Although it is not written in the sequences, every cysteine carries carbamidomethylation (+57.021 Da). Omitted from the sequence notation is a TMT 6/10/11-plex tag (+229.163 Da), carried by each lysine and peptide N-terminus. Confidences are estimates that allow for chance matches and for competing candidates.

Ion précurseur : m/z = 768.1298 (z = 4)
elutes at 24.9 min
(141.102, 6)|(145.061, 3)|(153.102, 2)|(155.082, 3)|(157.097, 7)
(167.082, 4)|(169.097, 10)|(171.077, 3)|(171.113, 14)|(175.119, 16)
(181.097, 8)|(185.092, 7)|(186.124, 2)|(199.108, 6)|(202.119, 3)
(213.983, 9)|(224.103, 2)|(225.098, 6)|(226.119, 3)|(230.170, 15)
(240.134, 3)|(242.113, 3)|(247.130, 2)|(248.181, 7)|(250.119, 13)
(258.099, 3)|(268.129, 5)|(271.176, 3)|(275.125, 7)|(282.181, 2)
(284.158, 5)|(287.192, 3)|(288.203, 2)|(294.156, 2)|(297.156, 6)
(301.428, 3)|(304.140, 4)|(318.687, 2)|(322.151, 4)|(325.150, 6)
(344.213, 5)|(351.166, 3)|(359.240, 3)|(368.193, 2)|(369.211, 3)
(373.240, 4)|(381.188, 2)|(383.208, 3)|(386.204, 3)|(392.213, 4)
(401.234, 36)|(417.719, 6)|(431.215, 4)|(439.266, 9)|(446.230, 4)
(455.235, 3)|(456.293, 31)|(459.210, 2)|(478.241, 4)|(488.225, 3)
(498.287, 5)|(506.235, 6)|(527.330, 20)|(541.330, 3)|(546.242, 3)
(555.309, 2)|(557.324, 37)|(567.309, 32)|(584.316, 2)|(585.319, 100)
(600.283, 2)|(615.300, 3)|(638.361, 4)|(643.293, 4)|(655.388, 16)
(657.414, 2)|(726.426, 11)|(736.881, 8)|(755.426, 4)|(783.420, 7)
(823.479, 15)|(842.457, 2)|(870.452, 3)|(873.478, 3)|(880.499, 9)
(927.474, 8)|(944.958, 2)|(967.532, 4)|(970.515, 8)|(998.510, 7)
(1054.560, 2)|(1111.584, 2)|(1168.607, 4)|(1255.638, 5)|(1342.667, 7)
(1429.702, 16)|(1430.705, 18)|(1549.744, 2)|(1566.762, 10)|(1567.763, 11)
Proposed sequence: GGGPSPTSGAPSPSHHSSSGGSSGPAQAPALR
Assignment confidence: secure
PTMs: only the fixed ones | Matched intensity: 83% | Bonds covered: 26 of 31 | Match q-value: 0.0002 | Protein: SH3 and multiple ankyrin repeat domains protein 1 (Shank1, D3YZU1) | Measured neutral mass: 3068.490 Da | Order not fixed by the main ion series: P6-T7, P11-H15
Ion assignments:
| m/z | ion |
|---|---|
| 141.10 | internal-AP-CO |
| 145.06 | internal-SG |
| 155.08 | internal-GP |
| 157.10 | internal-PS-CO |
| 167.08 | internal-PS-H2O |
| 169.10 | internal-AP |
| 171.11 | internal-PT-CO |
| 175.12 | y1 |
| 181.10 | internal-PT-H2O |
| 185.09 | internal-PS |
| 199.11 | internal-PT |
| 224.10 | internal-GPS-H2O |
| 225.10 | internal-SH |
| 226.12 | internal-GAP |
| 230.17 | intact tag |
| 240.13 | internal-APA |
| 242.11 | internal-GPS |
| 247.13 | internal-HH-CO |
| 271.18 | y2-NH3 |
| 275.13 | internal-HH |
| 282.18 | internal-PAL |
| 287.19 | b1 |
| 288.20 | y2 |
| 297.16 | internal-PAQ |
| 304.14 | internal-PSH-H2O |
| 322.15 | internal-PSH |
| 344.21 | b2 |
| 359.24 | y3 |
| 368.19 | internal-PAQA |
| 373.24 | a3 |
| 401.23 | b3 |
| 439.27 | y4-NH3 |
| 456.29 | y4 |
| 459.21 | internal-PSHH |
| 498.29 | b4 |
| 506.24 | internal-PSPSH |
| 527.33 | y5 |
| 546.24 | internal-PSHHS |
| 557.32 | a5 |
| 567.31 | b5-H2O |
| 585.32 | b5 |
| 638.36 | y6-NH3 |
| 643.29 | internal-PSPSHH |
| 655.39 | y6 |
| 726.43 | y7 |
| 755.43 | a7 |
| 783.42 | b7 |
| 823.48 | y8 |
| 842.46 | a8 |
| 870.45 | b8 |
| 880.50 | y9 |
| 927.47 | b9 |
| 967.53 | y10 |
| 970.52 | a10 |
| 998.51 | b10 |
| 1054.56 | y11 |
| 1111.58 | y12 |
| 1168.61 | y13 |
| 1255.64 | y14 |
| 1342.67 | y15 |
| 1429.70 | y16 |
| 1430.71 | y16 M+1 |
| 1549.74 | y17-NH3 |
| 1566.76 | y17 |
| 1567.76 | y17 M+1 |

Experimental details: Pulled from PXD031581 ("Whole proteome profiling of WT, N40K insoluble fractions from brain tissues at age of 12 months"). The specimen is from Mus musculus. Insoluble proteome of hippocampus from 12-month-old wild-type and N40K transgenic mice (splicing-related Alzheimer's disease model) was profiled to find protein changes in insoluble fractions. Samples were TMT-multiplexed and fractionated by basic pH reverse-phase chromatography before LC-MS/MS. Recorded for this sample: run type: fraction series; material: hippocampus; time: 12 months of age; extract: RIPA-insoluble fraction (8 M urea, 2% SDS); tmt mix: wild type and N40K transgenic; fraction: 28. Cleavage enzyme: trypsin. Instrument = Q Exactive HF; fragmentation = HCD.